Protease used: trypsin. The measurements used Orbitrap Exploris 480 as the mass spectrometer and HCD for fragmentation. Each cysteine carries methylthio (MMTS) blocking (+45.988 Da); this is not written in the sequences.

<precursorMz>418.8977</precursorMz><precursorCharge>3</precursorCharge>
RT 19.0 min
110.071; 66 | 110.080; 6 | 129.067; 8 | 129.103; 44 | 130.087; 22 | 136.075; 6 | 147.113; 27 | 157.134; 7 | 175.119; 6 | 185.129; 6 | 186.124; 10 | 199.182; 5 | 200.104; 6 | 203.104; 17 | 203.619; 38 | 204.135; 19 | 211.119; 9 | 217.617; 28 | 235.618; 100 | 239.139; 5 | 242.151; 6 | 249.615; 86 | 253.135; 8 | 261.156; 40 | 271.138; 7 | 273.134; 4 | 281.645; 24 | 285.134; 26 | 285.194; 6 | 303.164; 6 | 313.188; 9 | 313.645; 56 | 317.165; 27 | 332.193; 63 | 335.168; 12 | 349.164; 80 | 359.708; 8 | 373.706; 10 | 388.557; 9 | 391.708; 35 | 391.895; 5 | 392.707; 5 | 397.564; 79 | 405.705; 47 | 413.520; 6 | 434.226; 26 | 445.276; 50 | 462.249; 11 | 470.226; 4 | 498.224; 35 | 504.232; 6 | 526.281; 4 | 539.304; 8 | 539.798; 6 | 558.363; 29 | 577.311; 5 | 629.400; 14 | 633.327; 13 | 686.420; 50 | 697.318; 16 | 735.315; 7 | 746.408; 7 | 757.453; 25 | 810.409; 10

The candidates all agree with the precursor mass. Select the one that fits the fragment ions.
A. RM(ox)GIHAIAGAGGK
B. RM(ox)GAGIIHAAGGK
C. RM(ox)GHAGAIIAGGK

The peptide is RM(ox)GHAGAIIAGGK (C). For the b and y ions, the match counts are 6 for A, 6 for B and 19 for C.

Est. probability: 0.99
Annotated peaks:
110.071	immonium H
129.067	internal-AG
129.103	y1-H2O
130.087	y1-NH3
147.113	y1
157.134	internal-AI-CO
185.129	internal-AI
186.124	y2-H2O
200.104	internal-AGA
204.135	y2
242.151	internal-GAI
249.615	b4²⁺
261.156	y3
285.134	b5²⁺
313.188	internal-AGAI
313.645	b6²⁺
332.193	y4
349.164	b7²⁺
397.564	precursor-CH4SO³⁺
405.705	b8²⁺
434.226	b4-CH4SO
445.276	y5
462.249	b9²⁺
470.226	a4
498.224	b4
526.281	b11²⁺
558.363	y6
629.400	y7
633.327	b7-CH4SO
686.420	y8
697.318	b7
746.408	b8-CH4SO
757.453	y9
810.409	b8